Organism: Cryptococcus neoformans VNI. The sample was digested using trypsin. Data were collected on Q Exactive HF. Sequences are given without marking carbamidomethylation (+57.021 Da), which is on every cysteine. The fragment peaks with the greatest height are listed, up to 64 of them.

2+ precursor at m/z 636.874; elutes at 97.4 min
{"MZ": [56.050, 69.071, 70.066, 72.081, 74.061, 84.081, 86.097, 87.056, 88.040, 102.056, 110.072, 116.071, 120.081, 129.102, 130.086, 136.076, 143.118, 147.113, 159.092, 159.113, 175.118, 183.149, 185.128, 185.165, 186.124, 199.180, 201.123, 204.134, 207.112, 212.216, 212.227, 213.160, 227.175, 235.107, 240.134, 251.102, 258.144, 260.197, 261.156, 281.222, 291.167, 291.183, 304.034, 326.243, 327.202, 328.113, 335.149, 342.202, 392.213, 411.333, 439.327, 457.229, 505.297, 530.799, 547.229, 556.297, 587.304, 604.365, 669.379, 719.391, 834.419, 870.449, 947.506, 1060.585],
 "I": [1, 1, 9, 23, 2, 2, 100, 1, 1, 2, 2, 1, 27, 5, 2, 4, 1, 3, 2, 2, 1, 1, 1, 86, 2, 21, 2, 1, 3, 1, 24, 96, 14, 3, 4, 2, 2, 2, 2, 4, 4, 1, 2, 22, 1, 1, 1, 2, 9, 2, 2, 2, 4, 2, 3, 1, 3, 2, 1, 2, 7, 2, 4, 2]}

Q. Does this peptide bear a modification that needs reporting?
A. No, none to report.

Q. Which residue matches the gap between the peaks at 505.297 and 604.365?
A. The match is valine (V): gap 99.068, residue mass 99.068.

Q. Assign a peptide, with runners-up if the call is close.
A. IVIIDDVLTSGK
P(correct): 99%
Other contenders: nothing close

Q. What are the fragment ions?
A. y1 = 147.113, y2 = 204.134, y3 = 291.167, y4 = 392.213, y5 = 505.297, y6 = 604.365, y7 = 719.391, y8 = 834.419, y9 = 947.506, y10 = 1060.585, y10^2+ = 530.799, b2 = 213.160, b3 = 326.243, b4 = 439.327, b6 = 669.379, y1-H2O = 129.102, y1-NH3 = 130.086, y2-H2O = 186.124, a2 = 185.165, a4 = 411.333, internal II-CO = 199.180, internal II = 227.175, internal IID = 342.202, internal IIDD = 457.229, immonium V = 72.081, immonium T = 74.061, immonium K-NH3 = 84.081, immonium L/I = 86.097, immonium D = 88.040

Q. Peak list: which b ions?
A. b2, b3, b4 and b6.

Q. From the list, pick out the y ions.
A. y1, y2, y3, y4, y5, y6, y7, y8, y9 and y10.

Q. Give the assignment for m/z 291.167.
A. The ion y3 gives the peak at m/z 291.167; it corresponds to the last 3 residues (SGK), charge 1+.

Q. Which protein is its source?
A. Orotate phosphoribosyltransferase (URA5, J9VQB3), residues 126 to 137.